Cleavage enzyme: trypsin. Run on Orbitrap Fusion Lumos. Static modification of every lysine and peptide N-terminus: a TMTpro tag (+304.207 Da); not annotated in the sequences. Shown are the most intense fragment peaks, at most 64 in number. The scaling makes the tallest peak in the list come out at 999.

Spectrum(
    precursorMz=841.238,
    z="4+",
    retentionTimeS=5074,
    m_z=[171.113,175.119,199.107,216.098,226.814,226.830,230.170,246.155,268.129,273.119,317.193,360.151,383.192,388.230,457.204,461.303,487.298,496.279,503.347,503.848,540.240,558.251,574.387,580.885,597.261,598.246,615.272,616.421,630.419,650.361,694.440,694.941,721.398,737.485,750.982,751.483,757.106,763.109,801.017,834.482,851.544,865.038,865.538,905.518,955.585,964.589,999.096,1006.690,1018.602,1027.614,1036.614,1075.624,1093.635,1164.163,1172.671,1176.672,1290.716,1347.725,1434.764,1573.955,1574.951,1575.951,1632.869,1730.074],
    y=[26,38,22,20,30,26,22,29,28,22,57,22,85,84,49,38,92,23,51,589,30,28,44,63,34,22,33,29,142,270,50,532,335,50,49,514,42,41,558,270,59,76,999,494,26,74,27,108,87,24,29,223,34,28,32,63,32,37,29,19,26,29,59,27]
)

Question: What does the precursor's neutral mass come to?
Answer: 3360.923 Da, where the mass equals 4 times (m/z − 1.00728).

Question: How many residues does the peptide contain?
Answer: A total of 28 residues.

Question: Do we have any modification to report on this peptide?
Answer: No, there is none to report.

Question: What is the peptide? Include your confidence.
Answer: GVLKPGVELVEPTSGNTGIALAYVAAAR
Confidence in the match: 99%

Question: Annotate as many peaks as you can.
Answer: 175.12 -> y1, 246.16 -> y2, 317.19 -> y3, 388.23 -> y4, 487.30 -> y5, 650.36 -> y6, 721.40 -> y7, 834.48 -> y8, 905.52 -> y9, 1018.60 -> y10, 1075.62 -> y11, 1176.67 -> y12, 1290.72 -> y13, 1347.73 -> y14, 1434.76 -> y15, 1632.87 -> y17, 461.30 -> b2, 574.39 -> b3, 1006.69 -> b4, 503.85 -> b4^2, 580.89 -> b6^2, 630.42 -> b7^2, 694.94 -> b8^2, 751.48 -> b9^2, 801.02 -> b10^2, 1730.07 -> b11, 865.54 -> b11^2, 964.59 -> b13^2, 1036.61 -> b15^2, 1093.64 -> b16^2, 1172.67 -> b18^2, 955.59 -> b13-H2O^2, 999.10 -> b14-H2O^2, 1027.61 -> b15-H2O^2, 1164.16 -> b18-NH3^2, 171.11 -> internal-GI, 199.11 -> internal-PT, 216.10 -> internal-NT, 273.12 -> internal-GNT, 360.15 -> internal-TSGN, 383.19 -> internal-PGVE, 457.20 -> internal-PTSGN, 496.28 -> internal-PGVEL, 558.25 -> internal-PTSGNT

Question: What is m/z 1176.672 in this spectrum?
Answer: m/z 1176.672, ion y12, the last 12 residues (TGIALAYVAAAR), charge 1+.

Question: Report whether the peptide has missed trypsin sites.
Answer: There are none.

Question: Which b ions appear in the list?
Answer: b2, b3, b4, b6, b7, b8, b9, b10, b11, b13, b15, b16 and b18.